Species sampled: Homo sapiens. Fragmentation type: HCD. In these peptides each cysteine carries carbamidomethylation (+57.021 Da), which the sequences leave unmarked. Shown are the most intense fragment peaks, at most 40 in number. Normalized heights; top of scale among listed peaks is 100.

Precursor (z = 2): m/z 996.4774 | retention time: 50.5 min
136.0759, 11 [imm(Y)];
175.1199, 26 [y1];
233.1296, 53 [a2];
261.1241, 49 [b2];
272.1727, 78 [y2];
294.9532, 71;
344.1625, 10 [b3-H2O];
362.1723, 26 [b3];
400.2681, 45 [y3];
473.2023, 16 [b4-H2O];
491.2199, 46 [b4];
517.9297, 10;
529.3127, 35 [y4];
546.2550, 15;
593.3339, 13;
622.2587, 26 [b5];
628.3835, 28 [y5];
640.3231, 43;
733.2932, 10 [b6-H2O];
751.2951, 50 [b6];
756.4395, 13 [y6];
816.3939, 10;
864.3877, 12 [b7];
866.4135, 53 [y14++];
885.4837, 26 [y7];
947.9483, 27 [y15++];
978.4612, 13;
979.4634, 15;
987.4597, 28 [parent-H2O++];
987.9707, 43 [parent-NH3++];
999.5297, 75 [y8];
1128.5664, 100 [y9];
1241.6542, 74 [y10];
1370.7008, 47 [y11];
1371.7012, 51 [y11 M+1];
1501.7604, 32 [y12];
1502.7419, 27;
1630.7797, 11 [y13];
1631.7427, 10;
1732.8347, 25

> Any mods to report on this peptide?
No reportable modification.

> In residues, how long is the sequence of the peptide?
16 residues long.

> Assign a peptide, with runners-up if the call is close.
PYTEMEIENEQVEKPR - 99%

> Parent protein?
Rab proteins geranylgeranyltransferase component A 1 (CHM, P24386), residues 530 to 545.